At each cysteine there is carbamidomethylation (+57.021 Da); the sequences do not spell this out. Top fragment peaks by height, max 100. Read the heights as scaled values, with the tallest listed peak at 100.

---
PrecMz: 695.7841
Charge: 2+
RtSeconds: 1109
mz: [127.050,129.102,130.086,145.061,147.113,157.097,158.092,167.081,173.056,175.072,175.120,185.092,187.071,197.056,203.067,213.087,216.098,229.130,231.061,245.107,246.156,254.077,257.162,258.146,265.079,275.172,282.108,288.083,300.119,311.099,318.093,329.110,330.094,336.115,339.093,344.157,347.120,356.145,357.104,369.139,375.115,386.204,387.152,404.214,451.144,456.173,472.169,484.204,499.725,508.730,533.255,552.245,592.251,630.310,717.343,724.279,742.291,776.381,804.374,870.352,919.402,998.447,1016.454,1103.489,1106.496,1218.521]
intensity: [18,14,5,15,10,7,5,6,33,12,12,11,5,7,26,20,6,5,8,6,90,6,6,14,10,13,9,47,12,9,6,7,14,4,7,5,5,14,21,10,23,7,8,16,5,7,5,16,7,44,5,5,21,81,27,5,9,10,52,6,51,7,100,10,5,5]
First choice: GDDSPDSSPEEQK, probability 99%
Elemental formula: C54H83N15O28
Intensity explained: 74%
Backbone bonds with an ion: 11 of 12
Taxon: Homo sapiens
Measured neutral mass: 1389.554 Da
Peak labels: y1-H2O+ (129.102) | y1-NH3+ (130.086) | a2+ (145.061) | y1+ (147.113) | internal-SP-CO (157.097) | internal-SP-H2O (167.081) | b2+ (173.056) | internal-SS (175.072) | internal-SP (185.092) | internal-DS (203.067) | internal-PD (213.087) | internal-DD (231.061) | y2-H2O+ (257.162) | y2-NH3+ (258.146) | y2+ (275.172) | internal-DSP-H2O (282.108) | b3+ (288.083) | internal-DSP (300.119) | internal-DDS (318.093) | a4+ (347.120) | internal-PEE (356.145) | b4-H2O+ (357.104) | internal-EEQ-H2O (369.139) | b4+ (375.115) | y3-H2O+ (386.204) | internal-EEQ (387.152) | y3+ (404.214) | b5+ (472.169) | internal-PEEQ (484.204) | y9-H2O++ (499.725) | y9++ (508.730) | y4+ (533.255) | y10++ (552.245) | y5+ (630.310) | y6+ (717.343) | y7+ (804.374) | y8+ (919.402) | y9-H2O+ (998.447) | y9+ (1016.454) | y10+ (1103.489) | y11+ (1218.521)

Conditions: Sample from Homo sapiens. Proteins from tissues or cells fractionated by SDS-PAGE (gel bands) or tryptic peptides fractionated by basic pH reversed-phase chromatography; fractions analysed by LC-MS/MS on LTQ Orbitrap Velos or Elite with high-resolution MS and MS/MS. Sample details: clinical group: histologically normal; time: adult; material: frontal cortex; extract: basic reversed-phase peptide fractionation; method: basic reversed-phase fractionation, LTQ Orbitrap Elite; fraction: 07. The peptides result from digestion with trypsin. Peptides were fragmented with HCD.